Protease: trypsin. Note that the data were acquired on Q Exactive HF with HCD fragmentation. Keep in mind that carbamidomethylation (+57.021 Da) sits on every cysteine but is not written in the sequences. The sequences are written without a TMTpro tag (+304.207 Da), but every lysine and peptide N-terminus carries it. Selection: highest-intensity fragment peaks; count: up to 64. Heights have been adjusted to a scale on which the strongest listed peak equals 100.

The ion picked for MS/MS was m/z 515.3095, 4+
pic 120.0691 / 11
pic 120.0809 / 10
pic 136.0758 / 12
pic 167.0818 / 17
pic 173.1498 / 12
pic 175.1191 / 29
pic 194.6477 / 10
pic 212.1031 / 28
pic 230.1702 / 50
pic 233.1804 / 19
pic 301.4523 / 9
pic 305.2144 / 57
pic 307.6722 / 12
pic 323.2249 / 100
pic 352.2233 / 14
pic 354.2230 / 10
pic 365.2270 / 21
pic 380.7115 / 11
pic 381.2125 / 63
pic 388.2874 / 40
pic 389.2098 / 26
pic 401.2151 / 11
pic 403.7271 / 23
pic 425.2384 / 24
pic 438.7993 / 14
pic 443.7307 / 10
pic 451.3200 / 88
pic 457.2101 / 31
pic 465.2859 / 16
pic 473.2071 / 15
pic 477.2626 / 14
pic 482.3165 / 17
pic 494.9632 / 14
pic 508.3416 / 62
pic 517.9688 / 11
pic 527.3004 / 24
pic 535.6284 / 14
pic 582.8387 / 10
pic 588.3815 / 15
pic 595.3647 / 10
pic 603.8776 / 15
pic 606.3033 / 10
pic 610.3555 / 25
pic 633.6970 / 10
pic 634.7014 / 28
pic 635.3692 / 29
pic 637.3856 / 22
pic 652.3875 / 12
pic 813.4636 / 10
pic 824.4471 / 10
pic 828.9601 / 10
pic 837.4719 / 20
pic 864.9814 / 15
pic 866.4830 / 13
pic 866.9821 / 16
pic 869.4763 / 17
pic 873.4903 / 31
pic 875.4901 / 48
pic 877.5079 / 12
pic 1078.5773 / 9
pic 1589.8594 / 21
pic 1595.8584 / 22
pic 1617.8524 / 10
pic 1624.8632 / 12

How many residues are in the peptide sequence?
Its length is 10 residues.

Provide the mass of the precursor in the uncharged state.
2057.209 Da [(m/z − 1.00728) × 4].

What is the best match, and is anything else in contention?
RKSPENTEGK
Chance of being right: 99%
Other contenders: none found

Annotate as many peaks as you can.
y1 (451.3200) | y2 (508.3416) | y3 (637.3856) | y7 (1078.5773) | b5 2+ (603.8776) | b2-NH3 2+ (438.7993) | b3-NH3 2+ (482.3165) | b5-NH3 2+ (595.3647) | b6-NH3 2+ (652.3875) | intact tag (305.2144)

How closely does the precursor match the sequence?
A theoretical m/z of 515.3085 puts the error at +1.8 ppm.